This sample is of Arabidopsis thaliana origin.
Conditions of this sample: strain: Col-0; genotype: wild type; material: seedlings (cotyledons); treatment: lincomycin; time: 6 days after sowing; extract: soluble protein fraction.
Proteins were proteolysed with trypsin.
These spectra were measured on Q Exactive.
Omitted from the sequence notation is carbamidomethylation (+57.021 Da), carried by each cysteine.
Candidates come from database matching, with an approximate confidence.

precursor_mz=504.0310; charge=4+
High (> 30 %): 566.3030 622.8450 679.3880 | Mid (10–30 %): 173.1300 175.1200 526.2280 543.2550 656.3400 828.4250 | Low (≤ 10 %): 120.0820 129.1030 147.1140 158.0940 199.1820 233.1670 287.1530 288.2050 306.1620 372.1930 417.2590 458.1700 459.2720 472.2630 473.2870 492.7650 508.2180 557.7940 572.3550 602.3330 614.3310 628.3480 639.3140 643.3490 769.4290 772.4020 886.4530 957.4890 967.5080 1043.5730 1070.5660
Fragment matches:
| m/z | ion |
|---|---|
| 120.0820 | imm. F |
| 158.0940 | y(1)-NH3+ |
| 175.1200 | y(1)+ |
| 288.2050 | y(2)+ |
| 372.1930 | b(3)+ |
| 473.2870 | y(4)+ |
| 492.7650 | y(8)++ |
| 526.2280 | b(5)-NH3+ |
| 543.2550 | b(5)+ |
| 557.7940 | y(9)-NH3++ |
| 566.3030 | y(9)++ |
| 602.3330 | y(5)+ |
| 614.3310 | y(10)-NH3++ |
| 622.8450 | y(10)++ |
| 628.3480 | a(6)+ |
| 639.3140 | b(6)-NH3+ |
| 656.3400 | b(6)+ |
| 679.3880 | y(11)++ |
| 769.4290 | b(7)+ |
| 828.4250 | y(7)+ |
| 967.5080 | y(8)-NH3+ |
Candidates:
1) KQDGNILLFRPEENAIR: 99%
Elemental formula: C88H145N27O27; Calculated monoisotopic mass: 2012.0803 Da; Error: +7.2 ppm; Backbone bonds with an ion: 11 of 16; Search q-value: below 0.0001; Measured neutral mass: 2012.095 Da; Residues the ladder does not order: K1-D3, G4-N5, P11-E12, N14-A15